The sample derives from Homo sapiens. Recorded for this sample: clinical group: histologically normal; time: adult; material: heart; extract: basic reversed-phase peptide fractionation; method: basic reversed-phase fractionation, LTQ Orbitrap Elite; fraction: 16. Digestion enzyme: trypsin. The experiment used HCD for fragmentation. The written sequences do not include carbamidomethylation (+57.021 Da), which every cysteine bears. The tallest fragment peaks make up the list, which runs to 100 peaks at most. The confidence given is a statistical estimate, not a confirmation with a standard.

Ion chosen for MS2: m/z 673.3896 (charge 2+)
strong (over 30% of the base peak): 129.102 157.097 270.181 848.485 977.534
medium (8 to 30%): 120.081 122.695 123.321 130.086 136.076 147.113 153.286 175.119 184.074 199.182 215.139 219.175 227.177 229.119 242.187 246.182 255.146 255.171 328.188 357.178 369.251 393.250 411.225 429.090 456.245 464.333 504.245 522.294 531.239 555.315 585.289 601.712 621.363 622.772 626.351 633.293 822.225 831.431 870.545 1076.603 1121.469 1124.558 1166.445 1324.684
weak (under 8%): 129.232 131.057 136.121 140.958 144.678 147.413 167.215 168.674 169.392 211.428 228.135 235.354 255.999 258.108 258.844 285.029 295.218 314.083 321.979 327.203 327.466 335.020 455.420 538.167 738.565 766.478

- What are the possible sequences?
  [Carbamyl]-LIVEGAVVEFVK - very strong, 99%

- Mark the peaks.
  120.08 → imm. F
129.10 → a1
130.09 → y1-17
147.11 → y1
157.10 → b1
228.14 → GAV internal
229.12 → VE internal
242.19 → a2
246.18 → y2
258.11 → EGA internal
270.18 → b2
327.20 → GAVV internal
328.19 → VVE internal
357.18 → VEGA internal
369.25 → b3
393.25 → y3
522.29 → y4
555.32 → b5
621.36 → y5
626.35 → b6
848.49 → y8
977.53 → y9
1076.60 → y10

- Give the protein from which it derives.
  Titin (TTN, Q8WZ42), residues 2260 to 2271.

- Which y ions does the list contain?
  y1, y2, y3, y4, y5, y8, y9 and y10.

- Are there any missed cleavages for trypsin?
  No missed sites.

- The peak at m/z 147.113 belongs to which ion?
  The annotation at m/z 147.113 is y1, which stands for the last residue (K), charge 1+.